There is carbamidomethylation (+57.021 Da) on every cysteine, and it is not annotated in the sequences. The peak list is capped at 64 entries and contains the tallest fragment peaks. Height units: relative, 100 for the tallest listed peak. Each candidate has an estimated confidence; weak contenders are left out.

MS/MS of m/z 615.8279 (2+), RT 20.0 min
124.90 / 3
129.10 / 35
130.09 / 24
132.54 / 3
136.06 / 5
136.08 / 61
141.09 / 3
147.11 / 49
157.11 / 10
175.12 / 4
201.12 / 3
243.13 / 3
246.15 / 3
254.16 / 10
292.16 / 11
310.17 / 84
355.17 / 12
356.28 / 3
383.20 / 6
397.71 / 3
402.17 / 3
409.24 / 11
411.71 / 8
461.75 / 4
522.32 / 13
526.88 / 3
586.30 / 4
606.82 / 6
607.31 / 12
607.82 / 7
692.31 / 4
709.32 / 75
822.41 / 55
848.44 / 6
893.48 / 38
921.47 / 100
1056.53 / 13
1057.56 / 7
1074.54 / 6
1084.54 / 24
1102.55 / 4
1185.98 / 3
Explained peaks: y1-H2O (129.10), y1-NH3 (130.09), imm Y (136.08), y1 (147.11), b2 (254.16), y2-H2O (292.16), y2 (310.17), b6++ (355.17), b3 (383.20), y3 (409.24), b7++ (411.71), y4 (522.32), precursor-H2O++ (606.82), precursor-NH3++ (607.31), b6 (709.32), b7 (822.41), y7 (848.44), a8 (893.48), b8 (921.47), y9-H2O (1056.53), y9 (1074.54), b9 (1084.54)
Peptide call: RPEPNDLVYK (99%)
Chemical formula: C55H87N15O17
Calculated mass: 1229.6404 Da
Precursor error: +0.7 ppm
Explained intensity: 89%
Backbone bonds with an ion: 7 of 9
Protein: Proteasome subunit beta (pbs-2, O62102)
Protein positions: 242-251
Organism: Caenorhabditis elegans
Precursor neutral mass: 1229.641 Da
Residues whose order the peaks leave open: P4-D6

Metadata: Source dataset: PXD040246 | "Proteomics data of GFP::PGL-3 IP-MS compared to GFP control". Sampled organism(s): Caenorhabditis elegans. The sample: material: embryos; treatment: heat stress (26 °C); extract: GFP-Trap immunoprecipitation. Enzymatic digestion was performed using trypsin. Which instrument and fragmentation? Orbitrap Exploris 480 and HCD.